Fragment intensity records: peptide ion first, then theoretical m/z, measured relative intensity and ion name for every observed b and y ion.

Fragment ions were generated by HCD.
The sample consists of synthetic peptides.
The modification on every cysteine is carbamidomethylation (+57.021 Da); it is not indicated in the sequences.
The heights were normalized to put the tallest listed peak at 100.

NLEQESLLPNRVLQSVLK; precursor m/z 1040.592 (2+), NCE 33
147.113 24 y1+
228.134 56 b2+
260.197 40 y2+
357.177 34 b3+
359.265 8 y3+
446.297 23 y4+
485.235 14 b4+
574.356 8 y5+
577.356 3 y10++
614.278 14 b5+
647.841 3 b11++
687.440 6 y6+
697.375 3 b12++
701.310 9 b6+
733.956 6 y13++
753.917 3 b13++
798.478 3 y14++
814.394 10 b7+
861.463 3 b15++
927.028 9 y16++
942.609 2 y8+
1056.652 4 y9+
1153.705 100 y10+
1266.789 34 y11+
1294.675 3 b11+
1379.873 13 y12+
1393.743 5 b12+
1466.905 25 y13+
1506.828 11 b13+
1595.948 17 y14+
1634.886 9 b14+
1721.918 6 b15+
1724.006 9 y15+
1820.986 6 b16+
1853.049 5 y16+
1934.071 3 b17+

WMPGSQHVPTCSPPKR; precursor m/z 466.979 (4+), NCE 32
175.119 25 y1+
249.163 16 y4++
292.679 5 y5++
314.832 3 y8+++
318.127 10 b2+
372.695 8 y6++
393.541 1 y10+++
400.267 19 y3+
423.219 12 y7++
471.745 100 y8++
484.246 6 y13+++
497.319 54 y4+
516.596 43 y14+++
521.279 9 y9++
560.277 2 y15+++
584.352 35 y5+
589.809 3 y10++
697.354 4 y12++
725.865 11 y13++
744.382 37 y6+
774.391 8 y14++
845.430 25 y7+
942.483 66 y8+
1041.551 4 y9+

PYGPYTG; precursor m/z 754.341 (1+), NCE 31
177.087 6 y2+
261.123 53 b2+
318.145 100 b3+
340.150 9 y3+
415.198 7 b4+
437.203 52 y4+
494.225 48 y5+
578.261 25 b5+
657.288 8 y6+
679.309 11 b6+

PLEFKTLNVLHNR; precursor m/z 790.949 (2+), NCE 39
175.119 37 y1+
211.144 81 b2+
289.162 16 y2+
340.187 69 b3+
426.221 26 y3+
433.254 2 y7++
487.255 10 b4+
539.305 26 y4+
547.825 5 y9++
615.350 3 b5+
621.359 8 y10++
638.373 18 y5+
742.423 3 y12++
752.416 37 y6+
865.500 43 y7+
966.548 100 y8+
1094.643 48 y9+
1241.711 39 y10+
1370.754 22 y11+
1483.838 3 y12+

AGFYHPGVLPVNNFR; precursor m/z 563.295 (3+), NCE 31
129.066 3 b2+
175.119 5 y1+
322.187 3 y2+
365.669 2 b7++
373.701 41 y6++
415.203 3 b8++
430.243 3 y7++
436.230 10 y3+
471.745 2 b9++
520.272 3 b10++
550.273 54 y4+
556.814 3 y10++
576.257 21 b5+
625.344 2 y11++
649.342 28 y5+
730.331 7 b7+
746.394 100 y6+
780.410 3 y13++
808.920 7 y14++
829.399 53 b8+
859.478 5 y7+
942.483 31 b9+
1015.568 3 y9+
1112.621 16 y10+

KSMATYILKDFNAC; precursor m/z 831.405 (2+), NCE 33
179.048 100 y1+
216.134 17 b2+
250.086 51 y2+
347.175 13 b3+
364.129 11 y3+
418.212 20 b4+
511.197 4 y4+
519.260 15 b5+
626.224 2 y5+
649.844 12 b11++
682.323 23 b6+
706.866 5 b12++
742.384 10 b13++
754.319 35 y6+
795.407 34 b7+
867.403 26 y7+
908.491 23 b8+
980.487 11 y8+
1036.586 5 b9+
1143.550 10 y9+
1151.613 7 b10+
1244.598 5 y10+
1298.681 3 b11+
1315.635 4 y11+
1412.724 2 b12+
1446.676 2 y12+

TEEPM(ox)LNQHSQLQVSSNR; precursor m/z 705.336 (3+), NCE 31
175.119 7 y1+
231.098 100 b2+
360.140 22 b3+
376.194 6 y3+
463.226 37 y4+
562.294 26 y5+
578.297 11 y10++
690.353 41 y6+
699.348 20 y12++
755.890 26 y13++
803.437 30 y7+
829.407 18 y14++
869.907 8 b15++
877.934 96 y15++
931.496 19 y8+
942.455 19 y16++
1018.528 30 y9+
1155.587 21 y10+
1283.645 10 y11+
1397.688 7 y12+

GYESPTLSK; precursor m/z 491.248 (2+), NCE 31
147.113 5 y1+
221.092 50 b2+
234.145 22 y2+
273.168 12 y5++
347.229 17 y3+
350.135 7 b3+
381.206 7 y7++
437.167 2 b4+
448.277 8 y4+
545.329 59 y5+
632.361 85 y6+
761.404 100 y7+

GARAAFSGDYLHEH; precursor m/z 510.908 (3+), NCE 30
156.077 28 y1+
211.593 12 y3++
214.124 4 b5++
268.135 14 y4++
285.119 30 y2+
331.174 10 b7++
349.666 43 y5++
356.204 7 b4+
359.685 7 b8++
407.180 16 y6++
417.199 15 b9++
422.178 71 y3+
427.241 48 b5+
435.691 22 y7++
479.207 21 y8++
535.262 47 y4+
574.310 66 b6+
623.802 9 b12++
661.342 21 b7+
688.323 8 b13++
698.326 39 y5+
718.363 19 b8+
813.353 18 y6+
833.390 100 b9+
870.374 31 y7+
957.406 18 y8+
996.453 22 b10+
1109.537 11 b11+

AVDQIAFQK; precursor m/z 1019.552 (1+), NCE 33
147.113 10 y1+
171.113 43 b2+
275.171 27 y2+
286.140 39 b3+
414.198 95 b4+
422.240 64 y3+
493.277 100 y4+
527.282 47 b5+
598.320 37 b6+
606.361 20 y5+
734.420 10 y6+
745.388 10 b7+
849.446 13 y7+

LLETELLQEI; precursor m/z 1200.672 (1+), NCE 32
132.102 6 y1+
227.175 35 b2+
261.145 5 y2+
356.218 40 b3+
389.203 10 y3+
457.266 44 b4+
502.287 5 y4+
586.308 100 b5+
615.371 3 y5+
699.392 82 b6+
812.476 20 b7+
940.535 10 b8+
1069.578 8 b9+
1087.588 8 y9+

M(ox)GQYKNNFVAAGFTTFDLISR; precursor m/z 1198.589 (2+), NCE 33
175.119 18 y1+
205.064 6 b2+
262.151 24 y2+
333.123 50 b3+
375.235 10 y3+
488.319 66 y4+
496.186 14 b4+
603.346 18 y5+
750.414 6 y6+
950.999 6 y17++
952.510 22 y8+
999.435 8 b8+
1032.531 8 y18++
1099.578 14 y9+
1156.600 52 y10+
1227.637 46 y11+
1298.674 100 y12+
1397.742 34 y13+
1544.811 18 y14+
1658.854 8 y15+
1772.897 8 y16+